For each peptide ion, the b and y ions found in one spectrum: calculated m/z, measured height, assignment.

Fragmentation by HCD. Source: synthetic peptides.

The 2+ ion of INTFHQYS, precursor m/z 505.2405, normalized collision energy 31
106.050   20 <y1>
228.134   82 <b2>
269.113   17 <y2>
307.158   4 <b5^2>
329.182   13 <b3>
371.188   14 <b6^2>
397.172   14 <y3>
452.719   5 <b7^2>
534.231   65 <y4>
613.309   14 <b5>
681.299   26 <y5>
741.368   19 <b6>
782.347   81 <y6>
896.390   100 <y7>

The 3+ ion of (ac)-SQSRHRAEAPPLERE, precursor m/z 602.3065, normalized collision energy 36
148.060   8 <y1>
304.162   37 <y2>
322.174   11 <y5^2>
370.701   47 <y6^2>
397.704   24 <b6^2>
433.223   8 <b7^2>
497.744   68 <b8^2>
501.242   24 <b4>
533.263   100 <b9^2>
546.288   11 <y4>
581.789   18 <b10^2>
584.309   11 <y10^2>
630.316   13 <b11^2>
638.300   8 <b5>
643.341   76 <y5>
652.839   42 <y11^2>
686.858   47 <b12^2>
740.394   84 <y6>
751.379   61 <b13^2>
811.431   42 <y7>
940.473   16 <y8>
1011.511   21 <y9>

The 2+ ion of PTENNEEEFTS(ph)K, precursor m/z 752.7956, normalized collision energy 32
147.113   21 <y1>
199.108   100 <b2>
328.150   30 <b3>
442.193   19 <b4>
556.236   21 <b5>
562.227   19 <y4>
943.364   27 <b8>
1177.441   25 <y9>
1191.480   34 <b10>

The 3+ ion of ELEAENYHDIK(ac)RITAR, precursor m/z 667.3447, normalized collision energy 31
175.119   9 <y1>
243.134   23 <b2>
372.177   3 <b3>
450.293   14 <y7^2>
507.806   15 <y8^2>
576.336   35 <y9^2>
657.867   32 <y10^2>
714.889   54 <y11^2>
779.410   50 <y12^2>
814.929   84 <y13^2>
879.450   100 <y14^2>
899.578   4 <y7>
935.992   4 <y15^2>

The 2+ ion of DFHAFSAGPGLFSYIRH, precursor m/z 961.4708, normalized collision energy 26
156.077   12 <y1>
312.178   19 <y2>
400.162   91 <b3>
425.262   8 <y3>
471.199   100 <b4>
588.325   8 <y4>
618.267   63 <b5>
675.357   15 <y5>
705.299   31 <b6>
749.344   1 <b14^2>
761.894   14 <y14^2>
776.336   23 <b7>
822.426   20 <y6>
830.423   81 <y15^2>
833.358   37 <b8>
883.936   46 <b16^2>
903.957   49 <y16^2>
930.410   1 <b9>
935.510   5 <y7>
987.432   3 <b10>
992.531   4 <y8>
1089.584   49 <y9>
1100.516   10 <b11>
1146.605   72 <y10>
1217.643   35 <y11>
1247.584   7 <b12>
1304.675   55 <y12>
1334.616   2 <b13>
1451.743   48 <y13>
1497.680   2 <b14>
1522.780   29 <y14>
1610.764   6 <b15>
1766.865   3 <b16>

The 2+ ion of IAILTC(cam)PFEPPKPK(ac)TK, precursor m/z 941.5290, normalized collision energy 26
147.113   3 <y1>
185.128   8 <b2>
298.213   36 <b3>
411.297   7 <b4>
515.319   37 <y4>
605.845   7 <y10^2>
672.375   14 <b6>
685.860   12 <y11^2>
736.384   11 <y12^2>
792.926   18 <y13^2>
837.519   100 <y7>
849.468   6 <y14^2>
1045.539   19 <b9>
1210.683   94 <y10>
1370.714   21 <y11>
1471.761   25 <y12>
1584.845   6 <y13>

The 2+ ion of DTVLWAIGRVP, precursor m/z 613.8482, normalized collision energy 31
116.071   31 <y1>
215.139   6 <y2>
217.082   20 <b2>
316.150   53 <b3>
371.240   4 <y3>
399.735   2 <y7^2>
428.262   46 <y4>
429.234   24 <b4>
506.782   2 <b9^2>
541.346   44 <y5>
612.383   99 <y6>
615.314   10 <b5>
686.351   6 <b6>
798.462   100 <y7>
911.546   29 <y8>
1010.615   3 <y9>
1012.557   14 <b9>
1111.626   11 <b10>

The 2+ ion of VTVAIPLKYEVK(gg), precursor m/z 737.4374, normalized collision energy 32
201.123   15 <b2>
261.156   19 <y1>
300.192   11 <b3>
360.224   10 <y2>
371.229   42 <b4>
484.313   4 <b5>
489.267   1 <y3>
495.785   7 <y7^2>
552.327   1 <y8^2>
652.330   9 <y4>
780.425   11 <y5>
893.509   3 <y6>
990.562   100 <y7>
1103.646   12 <y8>
1114.651   5 <b10>
1174.683   9 <y9>
1213.719   2 <b11>
1273.751   4 <y10>

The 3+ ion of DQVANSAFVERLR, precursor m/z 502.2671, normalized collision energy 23
244.093   37 <b2>
343.161   7 <b3>
445.764   1 <y7^2>
489.280   5 <y8^2>
546.301   17 <y9^2>
581.820   85 <y10^2>
631.354   100 <y11^2>

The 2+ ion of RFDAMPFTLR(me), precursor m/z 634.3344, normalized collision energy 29
189.135   65 <y1>
302.219   4 <y2>
419.204   75 <b3>
621.281   20 <b5>
647.388   20 <y5>
778.428   8 <y6>
849.465   100 <y7>
865.403   8 <b7>
964.492   21 <y8>
966.450   20 <b8>
1079.534   48 <b9>
1111.560   27 <y9>